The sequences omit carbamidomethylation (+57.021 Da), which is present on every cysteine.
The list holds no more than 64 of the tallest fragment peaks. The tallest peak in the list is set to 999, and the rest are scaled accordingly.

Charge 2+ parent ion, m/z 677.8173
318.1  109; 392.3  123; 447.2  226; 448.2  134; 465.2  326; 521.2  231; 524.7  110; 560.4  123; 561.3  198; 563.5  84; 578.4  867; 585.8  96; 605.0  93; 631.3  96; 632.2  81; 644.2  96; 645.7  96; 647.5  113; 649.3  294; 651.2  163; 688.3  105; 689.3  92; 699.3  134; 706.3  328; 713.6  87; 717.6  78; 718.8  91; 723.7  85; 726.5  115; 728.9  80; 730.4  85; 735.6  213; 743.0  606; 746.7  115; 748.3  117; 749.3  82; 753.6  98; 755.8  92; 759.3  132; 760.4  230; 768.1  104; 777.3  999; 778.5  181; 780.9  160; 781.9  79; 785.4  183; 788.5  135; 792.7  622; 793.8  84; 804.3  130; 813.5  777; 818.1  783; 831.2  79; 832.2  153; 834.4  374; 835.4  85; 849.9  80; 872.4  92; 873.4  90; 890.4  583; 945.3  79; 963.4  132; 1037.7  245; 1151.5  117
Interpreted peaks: 318.1 -> y3 +NGQ, 465.2 -> y4 +F, 578.4 -> y5 +L, 706.3 -> y7 +GA, 834.4 -> y8 +Q, 963.4 -> y9 +E, 392.3 -> b3 +DLY, 521.2 -> b4 +E, 777.3 -> b7 +QGA, 890.4 -> b8 +L, 1151.5 -> b10 +FN, 447.2 -> y4-H2O, 560.4 -> y5-H2O, 631.3 -> b5-H2O, 688.3 -> b6-H2O, 759.3 -> b7-H2O, 872.4 -> b8-H2O, 649.3 -> b5 or y6, 835.4 -> y8 iso1
Suggested sequence: DLYEQGALFNGQ
Est. probability: 99%
Elemental formula: C60H87N15O21
Theoretical neutral mass: 1353.6201 Da
Backbone bonds with an ion: 7 of 11
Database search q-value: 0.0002
Source protein: Hexokinase-1 (hxk1, Q09756)
Residues: 320-331
Organism: Schizosaccharomyces pombe
Neutral mass: 1353.620 Da

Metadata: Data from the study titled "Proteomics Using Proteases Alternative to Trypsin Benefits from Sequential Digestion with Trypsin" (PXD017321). The material is from Schizosaccharomyces pombe OY26. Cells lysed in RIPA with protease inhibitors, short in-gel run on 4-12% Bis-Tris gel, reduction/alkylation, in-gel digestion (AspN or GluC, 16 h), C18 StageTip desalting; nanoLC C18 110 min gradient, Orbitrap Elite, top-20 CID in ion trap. Sample conditions: strain: oy26; material: whole cell lysate; extract: in-gel digest with AspN. The peptides result from digestion with Asp-N. Fragment spectra were generated by CID and measured on LTQ Orbitrap Elite. The fragment scans are low resolution (about ±0.5 m/z).